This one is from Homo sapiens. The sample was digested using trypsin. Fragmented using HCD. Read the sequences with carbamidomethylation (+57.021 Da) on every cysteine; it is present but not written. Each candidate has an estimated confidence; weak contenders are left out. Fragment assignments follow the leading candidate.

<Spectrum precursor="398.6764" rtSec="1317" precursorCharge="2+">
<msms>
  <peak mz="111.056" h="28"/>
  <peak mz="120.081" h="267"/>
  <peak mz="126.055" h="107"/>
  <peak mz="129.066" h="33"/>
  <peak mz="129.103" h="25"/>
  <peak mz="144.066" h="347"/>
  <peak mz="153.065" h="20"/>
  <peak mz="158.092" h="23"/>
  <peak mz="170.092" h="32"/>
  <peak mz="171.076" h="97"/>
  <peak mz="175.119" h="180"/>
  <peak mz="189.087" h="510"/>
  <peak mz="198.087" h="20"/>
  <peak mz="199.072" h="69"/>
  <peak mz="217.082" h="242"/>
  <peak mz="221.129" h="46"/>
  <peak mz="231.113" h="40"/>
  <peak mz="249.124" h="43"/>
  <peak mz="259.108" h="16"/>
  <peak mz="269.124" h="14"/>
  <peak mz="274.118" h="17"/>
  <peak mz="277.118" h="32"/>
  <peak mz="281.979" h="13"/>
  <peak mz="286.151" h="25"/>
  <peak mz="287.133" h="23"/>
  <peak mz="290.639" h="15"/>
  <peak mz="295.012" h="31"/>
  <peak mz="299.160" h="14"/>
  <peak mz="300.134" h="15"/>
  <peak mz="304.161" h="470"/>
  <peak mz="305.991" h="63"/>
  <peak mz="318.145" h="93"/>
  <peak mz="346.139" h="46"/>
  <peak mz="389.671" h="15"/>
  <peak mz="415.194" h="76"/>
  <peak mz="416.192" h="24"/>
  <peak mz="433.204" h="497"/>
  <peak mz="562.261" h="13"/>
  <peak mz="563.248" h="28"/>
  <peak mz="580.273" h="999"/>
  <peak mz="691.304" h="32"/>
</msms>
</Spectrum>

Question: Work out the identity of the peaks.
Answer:
175.119  y1
304.161  y2
433.204  y3
580.273  y4
290.639  y4++
217.082  b2
158.092  y1-NH3
286.151  y2-H2O
287.133  y2-NH3
415.194  y3-H2O
562.261  y4-H2O
563.248  y4-NH3
199.072  b2-H2O
346.139  b3-H2O
189.087  a2
389.671  prec-H2O++
221.129  TF-CO internal
231.113  TF-H2O internal
249.124  TF internal
259.108  FE-H2O internal
277.118  FE internal
120.081  immonium F

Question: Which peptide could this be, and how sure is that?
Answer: DTFEER [95%]